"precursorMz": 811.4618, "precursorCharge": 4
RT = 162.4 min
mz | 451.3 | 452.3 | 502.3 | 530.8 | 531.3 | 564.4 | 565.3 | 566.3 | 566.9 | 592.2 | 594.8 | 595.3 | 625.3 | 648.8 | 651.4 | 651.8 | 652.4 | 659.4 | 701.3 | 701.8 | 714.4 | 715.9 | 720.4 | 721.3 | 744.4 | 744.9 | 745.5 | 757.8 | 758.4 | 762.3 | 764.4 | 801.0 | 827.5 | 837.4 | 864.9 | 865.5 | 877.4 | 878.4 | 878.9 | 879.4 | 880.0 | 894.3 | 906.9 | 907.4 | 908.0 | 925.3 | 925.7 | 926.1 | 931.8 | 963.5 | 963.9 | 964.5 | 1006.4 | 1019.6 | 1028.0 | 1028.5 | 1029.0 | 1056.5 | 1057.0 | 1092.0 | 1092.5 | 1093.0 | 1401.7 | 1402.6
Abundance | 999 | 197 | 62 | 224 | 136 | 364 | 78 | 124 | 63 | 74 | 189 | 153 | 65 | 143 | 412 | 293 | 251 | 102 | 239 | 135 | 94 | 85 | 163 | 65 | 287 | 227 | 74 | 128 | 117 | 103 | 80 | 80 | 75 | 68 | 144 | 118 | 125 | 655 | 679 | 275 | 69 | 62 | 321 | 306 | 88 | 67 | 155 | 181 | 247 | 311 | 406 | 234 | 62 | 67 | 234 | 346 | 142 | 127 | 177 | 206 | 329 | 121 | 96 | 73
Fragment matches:
y1	451.3
y2	564.4
y3	651.4
y4	764.4
y7++	530.8
y8++	566.3
y9++	594.8
y10++	659.4
y11++	715.9
y12++	744.4
y13++	801.0
y14++	864.9
y17++	1006.4
b10	1401.7
b13++	878.9
b14++	906.9
b15++	963.9
b16++	1028.0
b17++	1057.0
b18++	1092.5
y1 M+1	452.3
y2 M+1	565.3
b10 M+1	1402.6
Peptide call: [TMTpro]-C[Carbamidomethyl]LPLEEGQAVLQLGIEGAPQALSIK[TMTpro]
Confidence: 99%
Explained intensity: 46%
Bonds covered: 14 of 24
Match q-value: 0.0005
Protein: Protein-tyrosine kinase 2-beta (PTK2B, Q14289)
Residues: 310-334
Organism: Homo sapiens
Order not fixed by the main ion series: C1-Q8, A9-V10, P19-A21

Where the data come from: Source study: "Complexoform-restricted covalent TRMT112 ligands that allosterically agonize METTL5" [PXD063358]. Sample origin: Homo sapiens. Conditions of this sample: strain: Ramos; material: cells; extract: streptavidin enrichment of probe-labelled proteins (protein-directed ABPP); method: TMT multiplex, MS3, Orbitrap; multiplexed conditions: DMSO or competitors FWG-1A, FWG-1B, FWG-2A, FWG-2B (50 µM, 3 h) followed by alkyne probes FWG-3A, FWG-3B, FWG-4A, FWG-4B (10 µM, 1 h); fraction: 08. The proteins were cleaved with trypsin. Fragment ions were generated by CID. The fragment scans are low resolution (about ±0.5 m/z).